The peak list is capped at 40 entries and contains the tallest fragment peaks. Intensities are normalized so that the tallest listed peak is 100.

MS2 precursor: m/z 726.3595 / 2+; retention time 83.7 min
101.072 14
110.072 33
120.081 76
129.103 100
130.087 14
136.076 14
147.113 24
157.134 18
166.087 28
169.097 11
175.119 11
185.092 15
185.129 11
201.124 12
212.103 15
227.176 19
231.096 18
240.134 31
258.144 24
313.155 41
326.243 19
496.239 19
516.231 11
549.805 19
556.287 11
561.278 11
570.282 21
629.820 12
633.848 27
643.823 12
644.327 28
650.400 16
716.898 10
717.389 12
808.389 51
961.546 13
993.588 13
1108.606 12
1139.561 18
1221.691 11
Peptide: KEEEKPPATEFF
Conf.: strong
Modified residues: none
Chemical formula: C67H98N14O22
Theoretical neutral mass: 1450.6980 Da
Error: +4.4 ppm
Explained intensity: 46%
Bond coverage: 5 of 11
Protein match: HAlF transporter (PGP related) (haf-7, Q9U275)
Species: Caenorhabditis elegans
Order taken from the database: K1-E2, P6-E10
Fragment matches:
imm. F 120.081
y1 166.087
internal PA 169.097
internal TE 231.096
b2-H2O 240.134
b2 258.144
y2 313.155
internal PPATE 496.239
b4 516.231
b10-H2O(2+) 561.278
b10(2+) 570.282
b11(2+) 643.823
b5 644.327
y7 808.389
b10 1139.561

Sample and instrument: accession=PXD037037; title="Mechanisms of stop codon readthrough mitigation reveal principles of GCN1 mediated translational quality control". The study covers Caenorhabditis elegans and Homo sapiens. Proteins were digested with trypsin. Fragmentation was carried out by HCD, with Q Exactive HF as the instrument.